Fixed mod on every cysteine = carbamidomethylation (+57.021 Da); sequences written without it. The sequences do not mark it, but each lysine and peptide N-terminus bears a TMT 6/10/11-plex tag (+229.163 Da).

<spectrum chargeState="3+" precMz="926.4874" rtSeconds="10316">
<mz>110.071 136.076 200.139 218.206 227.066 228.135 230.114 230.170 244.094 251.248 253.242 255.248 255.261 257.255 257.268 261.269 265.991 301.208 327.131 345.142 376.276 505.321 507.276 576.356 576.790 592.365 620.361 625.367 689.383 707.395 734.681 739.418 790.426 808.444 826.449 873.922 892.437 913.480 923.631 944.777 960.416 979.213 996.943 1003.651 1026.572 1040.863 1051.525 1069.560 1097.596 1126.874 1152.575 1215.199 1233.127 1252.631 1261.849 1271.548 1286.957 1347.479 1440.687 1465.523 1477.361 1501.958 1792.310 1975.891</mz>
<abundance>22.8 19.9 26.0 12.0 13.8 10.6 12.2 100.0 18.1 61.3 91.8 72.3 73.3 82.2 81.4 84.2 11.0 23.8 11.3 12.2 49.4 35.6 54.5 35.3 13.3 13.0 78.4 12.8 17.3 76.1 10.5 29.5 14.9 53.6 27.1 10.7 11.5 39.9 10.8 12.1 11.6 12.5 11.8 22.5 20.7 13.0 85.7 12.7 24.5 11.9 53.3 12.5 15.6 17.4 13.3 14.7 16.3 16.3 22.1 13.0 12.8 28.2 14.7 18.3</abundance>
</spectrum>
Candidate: GGYLSTQDTVMGLQALSSYAEK
P(correct): 99%
Lower-ranked matches: none found
Modifications: only the fixed ones
Monoisotopic mass: 2776.4359 Da
Bonds covered: 14 of 21
Order not fixed by the main ion series: G1-Y3, Q7-D8, V10-Q14
Annotation: 376.276: y1, 505.321: y2, 576.356: y3, 739.418: y4, 826.449: y5, 913.480: y6, 1026.572: y7, 1097.596: y8, 507.276: b3, 620.361: b4, 707.395: b5, 808.444: b6, 1051.525: b8, 1152.575: b9, 689.383: b5-H2O, 790.426: b6-H2O, 592.365: a4, 327.131: int. TQD-H2O, 345.142: int. TQD, 136.076: Imm-Y, 230.170: cleaved tag

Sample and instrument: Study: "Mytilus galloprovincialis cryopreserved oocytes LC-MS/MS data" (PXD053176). This one is from Mytilus galloprovincialis. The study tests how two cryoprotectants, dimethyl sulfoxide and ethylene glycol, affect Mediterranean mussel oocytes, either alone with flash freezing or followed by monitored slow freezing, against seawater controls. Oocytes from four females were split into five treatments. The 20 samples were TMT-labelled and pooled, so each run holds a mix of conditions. Conditions of this sample: material: oocytes; multiplexed conditions: seawater control, DMSO 1.5 M, ethylene glycol 1.5 M, each cryoprotectant with flash freezing or monitored slow freezing; fraction: 6. The proteins had been digested by trypsin. For these measurements the instrument was LTQ Orbitrap Elite.